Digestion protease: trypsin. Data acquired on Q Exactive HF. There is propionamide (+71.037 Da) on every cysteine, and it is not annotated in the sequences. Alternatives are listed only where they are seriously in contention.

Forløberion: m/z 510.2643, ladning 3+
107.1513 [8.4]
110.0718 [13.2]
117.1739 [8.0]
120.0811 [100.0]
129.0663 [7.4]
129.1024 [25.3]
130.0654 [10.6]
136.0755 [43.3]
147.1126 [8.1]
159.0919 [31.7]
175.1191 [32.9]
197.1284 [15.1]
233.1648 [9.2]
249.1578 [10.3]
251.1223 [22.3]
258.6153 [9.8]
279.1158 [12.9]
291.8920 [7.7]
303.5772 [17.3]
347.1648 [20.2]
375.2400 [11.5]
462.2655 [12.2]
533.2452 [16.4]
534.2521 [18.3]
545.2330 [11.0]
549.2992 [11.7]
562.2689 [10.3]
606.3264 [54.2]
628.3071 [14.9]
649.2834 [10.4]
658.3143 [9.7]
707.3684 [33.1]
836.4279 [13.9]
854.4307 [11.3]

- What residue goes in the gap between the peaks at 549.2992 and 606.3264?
  The observed gap, 57.0272, agrees with the residue mass of glycine (G), 57.0215.

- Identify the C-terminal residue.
  Arginine (R).

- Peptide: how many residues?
  14 residues in total.

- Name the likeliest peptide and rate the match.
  {"NNGLYIFTGSSTVR": 0.99}

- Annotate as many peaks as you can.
  120.0811 immonium F, 136.0755 immonium Y, 175.1191 y1, 375.2400 y3, 462.2655 y4, 545.2330 b5-NH3, 549.2992 y5, 562.2689 b5, 606.3264 y6, 658.3143 b6-NH3, 707.3684 y7, 836.4279 y8-H2O, 854.4307 y8